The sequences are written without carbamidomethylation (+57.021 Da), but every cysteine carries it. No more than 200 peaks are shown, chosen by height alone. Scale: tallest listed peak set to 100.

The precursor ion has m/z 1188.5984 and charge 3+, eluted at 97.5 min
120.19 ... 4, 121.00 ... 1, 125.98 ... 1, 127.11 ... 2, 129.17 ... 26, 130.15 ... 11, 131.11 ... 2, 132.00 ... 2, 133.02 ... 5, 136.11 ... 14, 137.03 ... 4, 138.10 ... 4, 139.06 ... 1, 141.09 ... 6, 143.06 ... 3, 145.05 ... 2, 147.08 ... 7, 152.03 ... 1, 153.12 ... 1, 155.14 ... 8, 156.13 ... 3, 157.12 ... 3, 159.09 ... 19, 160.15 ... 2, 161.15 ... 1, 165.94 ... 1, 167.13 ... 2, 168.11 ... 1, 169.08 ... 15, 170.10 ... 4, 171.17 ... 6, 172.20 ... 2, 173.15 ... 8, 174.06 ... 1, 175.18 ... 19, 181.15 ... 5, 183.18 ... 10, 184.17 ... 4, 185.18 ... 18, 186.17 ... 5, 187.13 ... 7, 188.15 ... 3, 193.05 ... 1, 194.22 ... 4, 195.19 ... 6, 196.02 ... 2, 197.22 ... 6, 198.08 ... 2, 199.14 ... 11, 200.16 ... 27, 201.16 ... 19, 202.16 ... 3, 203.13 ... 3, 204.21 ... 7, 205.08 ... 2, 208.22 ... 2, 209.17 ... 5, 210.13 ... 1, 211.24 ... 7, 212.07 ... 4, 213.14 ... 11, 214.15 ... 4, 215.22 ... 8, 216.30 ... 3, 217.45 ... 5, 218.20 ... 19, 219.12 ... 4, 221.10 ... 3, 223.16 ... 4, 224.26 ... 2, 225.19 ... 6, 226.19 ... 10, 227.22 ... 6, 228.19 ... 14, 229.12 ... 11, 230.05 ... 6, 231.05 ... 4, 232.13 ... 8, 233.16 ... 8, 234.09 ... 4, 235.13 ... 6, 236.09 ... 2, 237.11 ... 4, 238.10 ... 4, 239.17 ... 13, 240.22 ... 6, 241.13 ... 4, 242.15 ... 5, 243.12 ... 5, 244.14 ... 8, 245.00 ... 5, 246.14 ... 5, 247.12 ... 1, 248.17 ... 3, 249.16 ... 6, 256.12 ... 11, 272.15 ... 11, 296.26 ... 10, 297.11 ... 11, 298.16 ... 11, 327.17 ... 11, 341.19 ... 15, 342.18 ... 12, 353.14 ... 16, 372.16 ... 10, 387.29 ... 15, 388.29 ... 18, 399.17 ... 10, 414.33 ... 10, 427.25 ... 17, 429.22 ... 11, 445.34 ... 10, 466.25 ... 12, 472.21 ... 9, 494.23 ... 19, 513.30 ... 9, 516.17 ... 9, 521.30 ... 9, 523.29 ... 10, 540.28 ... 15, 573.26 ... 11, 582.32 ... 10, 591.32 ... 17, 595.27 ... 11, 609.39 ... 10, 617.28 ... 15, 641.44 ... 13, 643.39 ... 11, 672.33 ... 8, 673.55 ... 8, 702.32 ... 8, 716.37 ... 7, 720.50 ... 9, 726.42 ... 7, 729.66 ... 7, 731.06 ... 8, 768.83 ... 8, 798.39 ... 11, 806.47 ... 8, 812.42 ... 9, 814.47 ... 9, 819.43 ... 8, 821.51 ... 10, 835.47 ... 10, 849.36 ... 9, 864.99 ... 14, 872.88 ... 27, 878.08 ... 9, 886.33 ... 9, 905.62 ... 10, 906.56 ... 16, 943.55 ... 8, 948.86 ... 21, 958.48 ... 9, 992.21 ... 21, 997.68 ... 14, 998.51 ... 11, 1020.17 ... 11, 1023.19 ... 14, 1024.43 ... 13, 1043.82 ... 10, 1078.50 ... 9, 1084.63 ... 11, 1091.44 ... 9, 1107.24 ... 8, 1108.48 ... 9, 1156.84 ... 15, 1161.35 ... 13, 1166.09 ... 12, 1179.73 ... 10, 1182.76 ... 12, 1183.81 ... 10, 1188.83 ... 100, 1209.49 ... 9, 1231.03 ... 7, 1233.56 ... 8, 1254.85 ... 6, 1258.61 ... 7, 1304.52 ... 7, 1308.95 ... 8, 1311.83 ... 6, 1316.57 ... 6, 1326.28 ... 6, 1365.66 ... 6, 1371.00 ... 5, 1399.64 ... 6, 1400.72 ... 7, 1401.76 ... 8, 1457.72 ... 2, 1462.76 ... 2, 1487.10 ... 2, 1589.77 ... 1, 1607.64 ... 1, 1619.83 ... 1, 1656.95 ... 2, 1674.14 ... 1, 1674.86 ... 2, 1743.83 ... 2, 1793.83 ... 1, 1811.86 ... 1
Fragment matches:
y_1 +K 147.08
y_2 +A 218.20
y_4 +YI 494.23
y_5 +P 591.32
y_6 +E 720.50
y_7 +D 835.47
y_21(2+) 1166.09
y_24(2+) +VSD 1316.57
b_2 +KP 226.19
b_3 +D 341.19
b_3(2+) 171.17
b_5(2+) +GG 228.19
b_12 1233.56
b_12(2+) 617.28
b_25(2+) 1308.95
b_26(2+) +I 1365.66
b_28(2+) +DE 1487.10
b_31(2+) +PYI 1674.14
b_2-H2O 208.22
b_2-NH3 209.17
b_14-H2O 1457.72
b_17-NH3 1793.83
prec-H2O(3+) 1182.76
imm F 120.19
imm Y 136.11
imm W 159.09
Rank 1: KPDGGWGSFVSDLEVVHIGGEHIQAIDEPYIAK
Confidence: 0.99
PTMs: none; Elemental formula: C162H243N41O50; Calculated mass: 3562.7732 Da; Precursor mass error: +0.0 ppm; Explained intensity: 14%; Bond coverage: 12 of 32; Residues whose order the peaks leave open: K1-P2, W6-F9, V10-D12, L13-A25, Y30-I31

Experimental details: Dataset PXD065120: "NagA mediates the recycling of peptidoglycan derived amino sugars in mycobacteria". Species of origin: Mycolicibacterium smegmatis. Whole-cell proteomics of Mycobacterium smegmatis wild type and a nagA deletion mutant grown in 7H9 medium to mid-exponential phase. The study asks how loss of the GlcNAc-6-P deacetylase NagA changes cell wall related protein abundance. Experimental condition: material: whole cells; medium: Middlebrook 7H9; time: mid-exponential phase (OD600 0.8); genotype: nagA deletion mutant. Digest: trypsin. Instrument | Orbitrap Fusion. Fragments were measured at unit resolution, so match them within 0.5 m/z.